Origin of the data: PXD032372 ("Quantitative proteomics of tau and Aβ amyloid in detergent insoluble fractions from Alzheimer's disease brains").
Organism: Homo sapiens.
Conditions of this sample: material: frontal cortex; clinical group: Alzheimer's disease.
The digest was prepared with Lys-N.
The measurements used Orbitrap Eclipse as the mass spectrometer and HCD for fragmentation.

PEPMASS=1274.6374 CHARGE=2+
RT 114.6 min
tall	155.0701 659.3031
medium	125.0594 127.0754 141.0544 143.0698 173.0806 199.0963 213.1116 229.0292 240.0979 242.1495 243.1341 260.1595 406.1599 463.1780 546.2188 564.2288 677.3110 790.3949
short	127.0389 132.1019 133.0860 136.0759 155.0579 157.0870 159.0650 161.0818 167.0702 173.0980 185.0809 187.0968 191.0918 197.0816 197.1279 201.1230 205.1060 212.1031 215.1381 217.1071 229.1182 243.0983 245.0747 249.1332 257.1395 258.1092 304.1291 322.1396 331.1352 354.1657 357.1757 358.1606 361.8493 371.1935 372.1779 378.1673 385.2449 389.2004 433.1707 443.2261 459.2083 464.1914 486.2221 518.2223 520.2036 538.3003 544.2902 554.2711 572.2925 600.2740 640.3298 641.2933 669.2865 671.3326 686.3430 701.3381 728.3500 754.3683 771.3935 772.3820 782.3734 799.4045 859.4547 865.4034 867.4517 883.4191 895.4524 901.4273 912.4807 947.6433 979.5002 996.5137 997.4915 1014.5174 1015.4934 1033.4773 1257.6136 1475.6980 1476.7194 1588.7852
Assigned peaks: y1 132.1019, Imm-Y 136.0759, y2-18 242.1495, b2 243.0983, y2-17 243.1341, y2 260.1595, int(YGT-18) 304.1291, int(YGT) 322.1396, int(LQD) 357.1757, int(LED) 358.1606, y3-18 371.1935, y3-17 372.1779, a3 378.1673, int(GTLL) 385.2449, y3 389.2004, b3 406.1599, int(LTNN) 443.2261, int(TLED) 459.2083, b4 463.1780, int(DLEQ) 486.2221, b5-18 546.2188, b5 564.2288, b6-18 659.3031, b6 677.3110, y6-18 728.3500, b7-18 772.3820, b7 790.3949, b8-17 901.4273, b9 1033.4773, b13 1475.6980, b14 1588.7852
Best candidate: [+42.0106]-AEYGTLLQDLTNNITLEDLEQL 99%
Monoisotopic mass: 2547.2592 Da | Share of listed intensity explained: 35% | Bonds covered: 12 of 21 | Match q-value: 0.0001 | Source protein: Astrocytic phosphoprotein PEA-15 (PEA15, Q15121) | Protein's organism: Homo sapiens | Residues whose order the peaks leave open: A1-E2, Q8-D9, L10-N13, T15-L19